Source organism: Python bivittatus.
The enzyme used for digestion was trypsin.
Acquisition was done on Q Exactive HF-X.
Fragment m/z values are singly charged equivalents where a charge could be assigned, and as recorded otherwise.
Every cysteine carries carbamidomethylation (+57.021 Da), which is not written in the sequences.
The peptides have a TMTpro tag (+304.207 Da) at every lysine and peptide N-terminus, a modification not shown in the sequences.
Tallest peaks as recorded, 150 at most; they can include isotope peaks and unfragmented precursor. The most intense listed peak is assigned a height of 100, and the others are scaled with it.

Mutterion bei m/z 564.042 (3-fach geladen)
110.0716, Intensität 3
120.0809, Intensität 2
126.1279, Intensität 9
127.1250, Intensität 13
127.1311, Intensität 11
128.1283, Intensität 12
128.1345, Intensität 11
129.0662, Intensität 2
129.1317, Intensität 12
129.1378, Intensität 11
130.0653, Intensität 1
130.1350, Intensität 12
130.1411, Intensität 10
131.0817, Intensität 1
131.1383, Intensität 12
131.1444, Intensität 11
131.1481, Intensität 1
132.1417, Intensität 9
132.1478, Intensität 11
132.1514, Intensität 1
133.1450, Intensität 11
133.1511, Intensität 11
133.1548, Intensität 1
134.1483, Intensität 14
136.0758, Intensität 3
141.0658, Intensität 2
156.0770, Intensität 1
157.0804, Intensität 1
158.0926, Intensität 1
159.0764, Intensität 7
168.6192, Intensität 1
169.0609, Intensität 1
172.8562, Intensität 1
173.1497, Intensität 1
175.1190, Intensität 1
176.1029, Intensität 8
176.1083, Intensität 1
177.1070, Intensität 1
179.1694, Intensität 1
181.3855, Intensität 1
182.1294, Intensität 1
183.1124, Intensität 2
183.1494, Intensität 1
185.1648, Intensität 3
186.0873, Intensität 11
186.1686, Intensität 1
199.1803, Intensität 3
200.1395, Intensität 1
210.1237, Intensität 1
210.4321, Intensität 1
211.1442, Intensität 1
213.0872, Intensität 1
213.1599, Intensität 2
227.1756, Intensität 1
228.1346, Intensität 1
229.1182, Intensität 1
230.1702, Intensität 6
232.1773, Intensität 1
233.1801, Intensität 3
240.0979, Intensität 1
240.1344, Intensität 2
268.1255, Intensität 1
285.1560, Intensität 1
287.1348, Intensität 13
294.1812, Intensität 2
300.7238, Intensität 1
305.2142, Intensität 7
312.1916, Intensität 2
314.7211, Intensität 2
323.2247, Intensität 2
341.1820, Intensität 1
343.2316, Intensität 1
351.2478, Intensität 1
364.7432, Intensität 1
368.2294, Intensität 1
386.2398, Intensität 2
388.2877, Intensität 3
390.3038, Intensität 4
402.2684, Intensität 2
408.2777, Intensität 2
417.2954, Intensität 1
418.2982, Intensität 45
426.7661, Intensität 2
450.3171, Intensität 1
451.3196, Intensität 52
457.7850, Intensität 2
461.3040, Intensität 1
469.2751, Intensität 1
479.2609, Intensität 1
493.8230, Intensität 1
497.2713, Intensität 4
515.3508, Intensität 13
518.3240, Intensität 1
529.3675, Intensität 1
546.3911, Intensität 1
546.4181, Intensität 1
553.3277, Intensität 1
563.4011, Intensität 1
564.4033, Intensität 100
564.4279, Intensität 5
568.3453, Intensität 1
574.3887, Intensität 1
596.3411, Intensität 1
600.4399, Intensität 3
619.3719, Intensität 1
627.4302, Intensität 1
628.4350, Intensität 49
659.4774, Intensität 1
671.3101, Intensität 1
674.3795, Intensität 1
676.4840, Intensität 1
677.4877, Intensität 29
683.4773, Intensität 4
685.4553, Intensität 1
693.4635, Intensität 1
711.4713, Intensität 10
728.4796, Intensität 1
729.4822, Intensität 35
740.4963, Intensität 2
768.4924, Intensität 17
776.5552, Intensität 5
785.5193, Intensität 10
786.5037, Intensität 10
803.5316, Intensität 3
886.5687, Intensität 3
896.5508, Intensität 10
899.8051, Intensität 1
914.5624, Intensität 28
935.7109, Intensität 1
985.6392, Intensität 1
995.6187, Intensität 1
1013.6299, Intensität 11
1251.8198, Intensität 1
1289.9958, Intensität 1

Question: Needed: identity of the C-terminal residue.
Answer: Lysine (K).

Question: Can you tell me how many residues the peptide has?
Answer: Number of residues: 10.

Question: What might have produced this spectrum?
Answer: LPLTGQVLLK
Reliability: 0.99

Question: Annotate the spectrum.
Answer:
* 451.32 = y1
* 677.49 = y3
* 776.56 = y4
* 418.30 = b1
* 515.35 = b2
* 628.44 = b3
* 729.48 = b4
* 786.50 = b5
* 914.56 = b6
* 1013.63 = b7
* 546.39 = y2-H2O
* 659.48 = y3-H2O
* 711.47 = b4-H2O
* 768.49 = b5-H2O
* 896.55 = b6-H2O
* 995.62 = b7-H2O
* 390.30 = a1
* 600.44 = a3
* 886.57 = a6
* 985.64 = a7
* 131.08 = TG-CO internal
* 141.07 = TG-H2O internal
* 158.09 = GQ-CO internal
* 159.08 = TG internal
* 183.15 = PL-CO internal
* 185.16 = VL-CO internal
* 186.09 = GQ internal
* 199.18 = LL-CO internal
* 200.14 = QV-CO internal
* 211.14 = PL internal
* 213.16 = VL internal
* 227.18 = LL internal
* 228.13 = QV internal
* 285.16 = GQV internal
* 287.13 = TGQ internal
* 294.18 = PLT-H2O internal
* 312.19 = PLT internal
* 497.27 = PLTGQ internal
* 596.34 = PLTGQV internal
* 305.21 = intact tag
* 126.13 = reporter
* 127.13 = reporter
* 127.13 = reporter
* 128.13 = reporter
* 128.13 = reporter
* 129.13 = reporter
* 129.14 = reporter
* 130.14 = reporter
* 130.14 = reporter
* 131.14 = reporter
* 131.14 = reporter
* 131.15 = reporter
* 132.14 = reporter
* 132.15 = reporter
* 132.15 = reporter
* 133.15 = reporter
* 133.15 = reporter
* 133.15 = reporter
* 134.15 = reporter
* 186.17 = VL-CO internal M+1